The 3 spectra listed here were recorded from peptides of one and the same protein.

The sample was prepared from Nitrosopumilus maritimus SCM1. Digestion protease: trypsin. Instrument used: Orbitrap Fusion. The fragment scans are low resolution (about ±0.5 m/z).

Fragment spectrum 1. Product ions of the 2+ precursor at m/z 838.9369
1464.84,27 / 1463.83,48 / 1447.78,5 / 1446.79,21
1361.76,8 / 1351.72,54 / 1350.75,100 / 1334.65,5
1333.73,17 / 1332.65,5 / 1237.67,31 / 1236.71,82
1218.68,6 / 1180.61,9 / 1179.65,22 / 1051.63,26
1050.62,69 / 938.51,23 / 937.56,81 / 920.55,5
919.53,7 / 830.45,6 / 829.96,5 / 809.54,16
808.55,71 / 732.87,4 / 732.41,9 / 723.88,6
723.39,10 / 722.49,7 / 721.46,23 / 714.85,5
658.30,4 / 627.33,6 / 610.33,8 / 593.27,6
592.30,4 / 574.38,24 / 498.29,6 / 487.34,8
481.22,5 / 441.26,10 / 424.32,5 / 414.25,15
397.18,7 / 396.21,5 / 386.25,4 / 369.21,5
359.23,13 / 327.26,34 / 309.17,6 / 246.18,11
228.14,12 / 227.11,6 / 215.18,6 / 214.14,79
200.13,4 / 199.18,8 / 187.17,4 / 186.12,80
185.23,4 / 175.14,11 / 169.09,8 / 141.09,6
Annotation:
  175.14 y(1) +R
  246.18 y(2) +A
  359.23 y(3) +I
  487.34 y(4) +Q
  574.38 y(5) +S
  721.46 y(6) +F
  808.55 y(7) +S
  937.56 y(8) +E
  1050.62 y(9) +L
  1179.65 y(10) +E
  1236.71 y(11) +G
  1350.75 y(12) +N
  1463.83 y(13) +L
  732.41 y(13) 2+
  214.14 b(2) +NV
  327.26 b(3) +L
  441.26 b(4) +N
  498.29 b(5) +G
  627.33 b(6) +E
  228.14 y(2)-H2O
  919.53 y(8)-H2O
  1218.68 y(11)-H2O
  1332.65 y(12)-H2O
  1333.73 y(12)-NH3
  1446.79 y(13)-NH3
  309.17 b(3)-H2O
  424.32 b(4)-NH3
  481.22 b(5)-NH3
  610.33 b(6)-NH3
  723.39 b(7)-NH3
  186.12 a(2)
  829.96 p-H2O 2+
  809.54 y(7) isotope
  1051.63 y(9) isotope
  1180.61 y(10) isotope
  1237.67 y(11) isotope
  1334.65 y(12)-NH3 isotope
  1351.72 y(12) isotope
  1447.78 y(13)-NH3 isotope
  1464.84 y(13) isotope
Proposed peptide: NVLNGELESFSQIAR [near certain, 99%]

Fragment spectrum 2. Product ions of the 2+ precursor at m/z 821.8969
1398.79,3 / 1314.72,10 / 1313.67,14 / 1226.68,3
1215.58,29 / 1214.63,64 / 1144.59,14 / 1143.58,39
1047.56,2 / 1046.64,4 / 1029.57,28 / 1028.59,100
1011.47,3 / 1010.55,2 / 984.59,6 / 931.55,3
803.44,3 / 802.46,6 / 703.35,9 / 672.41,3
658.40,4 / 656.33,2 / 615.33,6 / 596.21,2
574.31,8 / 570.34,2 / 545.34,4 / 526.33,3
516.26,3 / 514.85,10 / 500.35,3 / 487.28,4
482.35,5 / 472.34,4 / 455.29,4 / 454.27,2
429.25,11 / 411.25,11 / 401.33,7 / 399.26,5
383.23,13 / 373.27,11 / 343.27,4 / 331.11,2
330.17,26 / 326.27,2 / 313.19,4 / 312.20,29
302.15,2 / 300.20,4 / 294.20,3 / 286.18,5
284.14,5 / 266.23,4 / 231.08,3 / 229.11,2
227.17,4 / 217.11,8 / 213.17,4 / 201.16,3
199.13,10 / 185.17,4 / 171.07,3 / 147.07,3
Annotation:
  147.07 y(1) +K
  373.27 y(3) +PE
  487.28 y(4) +N
  574.31 y(5) +S
  703.35 y(6) +E
  802.46 y(7) +V
  931.55 y(8) +E
  1028.59 y(9) +P
  514.85 y(9) 2+
  1143.58 y(10) +D
  1214.63 y(11) +A
  1313.67 y(12) +V
  217.11 b(2) +ES
  330.17 b(3) +L
  429.25 b(4) +V
  500.35 b(5) +A
  615.33 b(6) +D
  1010.55 y(9)-H2O
  1011.47 y(9)-NH3
  199.13 b(2)-H2O
  312.20 b(3)-H2O
  411.25 b(4)-H2O
  482.35 b(5)-H2O
  302.15 a(3)
  401.33 a(4)
  472.34 a(5)
  803.44 y(7) isotope
  1029.57 y(9) isotope
  1144.59 y(10) isotope
  1215.58 y(11) isotope
  1314.72 y(12) isotope
Proposed peptide: ESLVADPEVESNPEK [near certain, 99%]

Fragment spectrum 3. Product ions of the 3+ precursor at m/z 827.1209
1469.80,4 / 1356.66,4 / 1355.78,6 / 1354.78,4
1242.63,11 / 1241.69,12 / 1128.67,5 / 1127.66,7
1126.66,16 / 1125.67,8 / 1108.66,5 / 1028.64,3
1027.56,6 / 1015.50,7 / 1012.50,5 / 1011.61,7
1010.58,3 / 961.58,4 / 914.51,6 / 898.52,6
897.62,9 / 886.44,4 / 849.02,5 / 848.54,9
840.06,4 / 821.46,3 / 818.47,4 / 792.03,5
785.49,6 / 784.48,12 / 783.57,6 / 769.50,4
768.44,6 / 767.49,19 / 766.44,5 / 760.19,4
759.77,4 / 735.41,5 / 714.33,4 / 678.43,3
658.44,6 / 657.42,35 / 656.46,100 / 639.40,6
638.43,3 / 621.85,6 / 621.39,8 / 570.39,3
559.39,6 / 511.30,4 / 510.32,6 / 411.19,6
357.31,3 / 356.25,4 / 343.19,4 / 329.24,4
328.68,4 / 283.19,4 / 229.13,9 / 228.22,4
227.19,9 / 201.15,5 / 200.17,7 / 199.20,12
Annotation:
  559.39 y(5)
  656.46 y(6) +P
  784.48 y(7) +Q
  897.62 y(8) +L
  1011.61 y(9) +N
  1125.67 y(10) +N
  227.19 b(2) +IL
  714.33 b(6)
  914.51 b(8) +IS
  1027.56 b(9) +L
  1126.66 b(10) +V
  1241.69 b(11) +D
  621.39 b(11) 2+
  1354.78 b(12) +L
  792.03 b(14) 2+ +NN
  848.54 b(15) 2+ +L
  229.13 y(2)-NH3
  638.43 y(6)-H2O
  639.40 y(6)-NH3
  766.44 y(7)-H2O
  767.49 y(7)-NH3
  1010.58 b(9)-NH3
  199.20 a(2)
  657.42 y(6) isotope
  768.44 y(7)-NH3 isotope
  785.49 y(7) isotope
  898.52 y(8) isotope
  1012.50 y(9) isotope
  1028.64 b(9) isotope
  1127.66 b(10) isotope
  1242.63 b(11) isotope
Proposed peptide: ILEDDKISLVDLNNLQPGQQVK [near certain, 99%]

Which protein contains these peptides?
Aconitate hydratase (Nmar_1482, A9A4S4).

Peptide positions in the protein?
ESLVADPEVESNPEK (293-307), NVLNGELESFSQIAR (610-624), ILEDDKISLVDLNNLQPGQQVK (694-715).

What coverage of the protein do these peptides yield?
Covered: 52 of 754 residues = 7%.